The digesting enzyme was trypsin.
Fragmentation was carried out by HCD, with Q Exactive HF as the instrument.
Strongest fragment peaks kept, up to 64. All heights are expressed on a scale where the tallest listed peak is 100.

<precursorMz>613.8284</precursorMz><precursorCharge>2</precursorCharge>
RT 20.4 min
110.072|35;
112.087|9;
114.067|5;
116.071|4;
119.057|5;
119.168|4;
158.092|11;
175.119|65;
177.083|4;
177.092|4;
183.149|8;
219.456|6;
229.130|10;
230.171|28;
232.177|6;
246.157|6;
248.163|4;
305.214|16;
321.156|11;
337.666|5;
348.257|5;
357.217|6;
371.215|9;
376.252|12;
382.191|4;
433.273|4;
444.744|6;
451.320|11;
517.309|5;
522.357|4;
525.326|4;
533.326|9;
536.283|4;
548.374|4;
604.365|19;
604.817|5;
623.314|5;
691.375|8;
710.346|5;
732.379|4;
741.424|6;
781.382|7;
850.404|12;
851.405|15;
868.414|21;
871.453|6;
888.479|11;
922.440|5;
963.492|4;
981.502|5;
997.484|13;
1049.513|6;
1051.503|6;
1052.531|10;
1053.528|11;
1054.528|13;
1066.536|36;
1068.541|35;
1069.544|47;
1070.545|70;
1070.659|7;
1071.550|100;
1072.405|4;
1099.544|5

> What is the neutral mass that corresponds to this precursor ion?
1225.642 Da; that is (m/z − 1.00728) times 2.

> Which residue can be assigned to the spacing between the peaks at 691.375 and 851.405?
Taking the difference yields 160.030, in agreement with cysteine (C) with carbamidomethylation, residue mass 160.031.

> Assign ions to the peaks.
ion	m/z
y1	175.119
y2	246.157
y5	517.309
y7	691.375
y8	851.405
b1	376.252
b2	536.283
b3	623.314
b4	710.346
b5	781.382
b6	868.414
b7	981.502
b8	1052.531
y1-NH3	158.092
y2-NH3	229.130
b6-H2O	850.404
b7-H2O	963.492
a1	348.257
precursor-H2O++	604.817
imm(R-NH3)	112.087
whole tag	305.214
b8 13C	1053.528
b8 13C2	1054.528

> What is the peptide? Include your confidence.
1. (+304.21)-AC(+57.02)SSASIAR (confident, 99%)
Likely also present: (+304.21)-VEAHPIPEHPRPR (3+), giving y4 525.326, b2 533.326, b3 604.365, b4 741.424, y7 888.479